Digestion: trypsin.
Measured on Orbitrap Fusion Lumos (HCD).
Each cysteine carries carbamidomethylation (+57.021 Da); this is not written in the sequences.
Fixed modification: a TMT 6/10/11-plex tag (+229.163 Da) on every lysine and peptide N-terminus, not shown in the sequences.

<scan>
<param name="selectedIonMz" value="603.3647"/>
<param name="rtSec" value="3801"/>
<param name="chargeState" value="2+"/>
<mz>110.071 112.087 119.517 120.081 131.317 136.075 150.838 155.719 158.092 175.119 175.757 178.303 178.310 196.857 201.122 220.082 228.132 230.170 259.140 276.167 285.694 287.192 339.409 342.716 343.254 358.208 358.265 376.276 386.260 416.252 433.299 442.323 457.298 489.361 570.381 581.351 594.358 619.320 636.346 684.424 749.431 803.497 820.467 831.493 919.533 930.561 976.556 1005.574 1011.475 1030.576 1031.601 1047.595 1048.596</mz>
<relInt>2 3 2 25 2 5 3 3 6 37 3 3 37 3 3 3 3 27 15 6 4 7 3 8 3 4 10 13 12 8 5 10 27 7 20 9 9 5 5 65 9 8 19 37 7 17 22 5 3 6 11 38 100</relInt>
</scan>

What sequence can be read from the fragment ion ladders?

The 2+ precursor at m/z 603.3647 corresponds to a neutral mass of 1204.715 Da.

y ladder (C-terminus first), start = water + proton (19.018):
y1 175.119: +156.101 = R
y2 276.167: +101.048 = T
y? 636.346: +360.179 = a gap, not read here
y? 749.431: +113.085 = L/I
y? 820.467: +71.036 = A
y? 919.533: +99.066 = V
MH+ - last y ion: 286.19 = G with the terminal +229.16

b ions read from the N-terminal end; the starting point is a proton (1.007):
b1 287.192: +286.185 = G with the terminal +229.16
b2 386.260: +99.068 = V
b3 457.298: +71.038 = A
b4 570.381: +113.083 = L/I
b5 684.424: +114.043 = N
b6 831.493: +147.069 = F
b7 930.561: +99.068 = V
b8 1031.601: +101.040 = T
Delta mass, final b ion to full peptide (MH+ minus water): 156.11 = R

The assignment is GVAINFVTR, and calculation gives its mass as 1204.713 Da. The mass differences alone cannot distinguish L from I.

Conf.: 0.99
Annotated peaks: 175.119 -> y1, 276.167 -> y2, 636.346 -> y5, 749.431 -> y6, 820.467 -> y7, 919.533 -> y8, 287.192 -> b1, 386.260 -> b2, 457.298 -> b3, 570.381 -> b4, 684.424 -> b5, 831.493 -> b6, 930.561 -> b7, 1031.601 -> b8, 158.092 -> y1-NH3, 259.140 -> y2-NH3, 358.208 -> y3-NH3, 619.320 -> y5-NH3, 358.265 -> a2, 803.497 -> a6, 594.358 -> precursor-H2O^2, 201.122 -> int. VT, 228.132 -> int. IN, 112.087 -> immonium R-NH3, 120.081 -> immonium F, 230.170 -> tag ion